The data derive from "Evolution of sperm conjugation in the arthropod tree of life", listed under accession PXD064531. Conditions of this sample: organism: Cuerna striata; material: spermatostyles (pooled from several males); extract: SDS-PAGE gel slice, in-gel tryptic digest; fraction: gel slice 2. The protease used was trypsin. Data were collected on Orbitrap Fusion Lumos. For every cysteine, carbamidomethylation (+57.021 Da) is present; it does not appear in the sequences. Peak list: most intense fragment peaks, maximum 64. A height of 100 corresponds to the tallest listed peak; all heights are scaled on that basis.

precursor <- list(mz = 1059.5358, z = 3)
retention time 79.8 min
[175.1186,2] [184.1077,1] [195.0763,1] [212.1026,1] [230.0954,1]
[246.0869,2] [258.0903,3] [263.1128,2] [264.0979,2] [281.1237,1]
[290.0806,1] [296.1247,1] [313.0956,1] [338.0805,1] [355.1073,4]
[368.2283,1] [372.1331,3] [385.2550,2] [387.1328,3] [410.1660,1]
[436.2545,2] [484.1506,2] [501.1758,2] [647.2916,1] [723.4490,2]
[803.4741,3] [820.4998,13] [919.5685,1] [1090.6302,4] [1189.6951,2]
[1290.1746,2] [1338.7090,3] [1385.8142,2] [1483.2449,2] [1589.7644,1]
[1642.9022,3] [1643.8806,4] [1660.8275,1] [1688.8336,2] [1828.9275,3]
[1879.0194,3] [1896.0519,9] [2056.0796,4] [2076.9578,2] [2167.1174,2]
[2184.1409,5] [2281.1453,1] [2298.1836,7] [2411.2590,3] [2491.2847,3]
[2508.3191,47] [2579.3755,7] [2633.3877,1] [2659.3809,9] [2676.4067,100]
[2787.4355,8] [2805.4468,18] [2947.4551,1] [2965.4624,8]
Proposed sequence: NPCDPAPLNQCPRPCPIVGNVPPLQPIR [90%]
Chemical formula: C137H222N42O39S3
Theoretical neutral mass: 3175.5841 Da
Precursor error: +0.4 ppm
Explained intensity: 24%
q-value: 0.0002
Neutral mass: 3175.586 Da
Identified fragments:
175.1186  y1
184.1077  a2
195.0763  b2-NH3
212.1026  b2
355.1073  b3-NH3
368.2283  y3-NH3
372.1331  b3
385.2550  y3
436.2545  int. PPLQ
723.4490  y6
803.4741  y7-NH3
820.4998  y7
919.5685  y8
1090.6302  y10
1189.6951  y11
1483.2449  y26++
2787.4355  y25-H2O
2805.4468  y25
2947.4551  y26-H2O
2965.4624  y26